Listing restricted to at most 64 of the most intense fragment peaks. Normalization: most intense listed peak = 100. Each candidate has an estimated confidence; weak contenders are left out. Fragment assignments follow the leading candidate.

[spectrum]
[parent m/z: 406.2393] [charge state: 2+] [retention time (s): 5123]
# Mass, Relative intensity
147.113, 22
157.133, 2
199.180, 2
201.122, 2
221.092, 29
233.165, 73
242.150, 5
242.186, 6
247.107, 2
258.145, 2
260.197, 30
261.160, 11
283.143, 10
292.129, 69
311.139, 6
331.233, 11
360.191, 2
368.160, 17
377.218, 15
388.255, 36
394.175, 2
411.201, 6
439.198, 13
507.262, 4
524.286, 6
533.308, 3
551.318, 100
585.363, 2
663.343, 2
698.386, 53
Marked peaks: 147.113 is y1, 221.092 is YG internal, 233.165 is a2, 242.150 is GAL internal, 242.186 is y2-H2O, 260.197 is y2, 261.160 is b2, 283.143 is FY-CO internal, 292.129 is YGA internal, 311.139 is FY internal, 331.233 is y3, 368.160 is FYG internal, 388.255 is y4, 439.198 is FYGA internal, 551.318 is y5, 698.386 is y6
Putative peptide: LFYGALK (secure)
Precursor error: +0.1 ppm
Bond coverage: 6 of 6
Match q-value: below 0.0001
Organism: Bdellovibrio bacteriovorus
Observed mass: 810.464 Da

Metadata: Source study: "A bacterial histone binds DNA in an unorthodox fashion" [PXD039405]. Digestion enzyme: trypsin. Frag. method: HCD.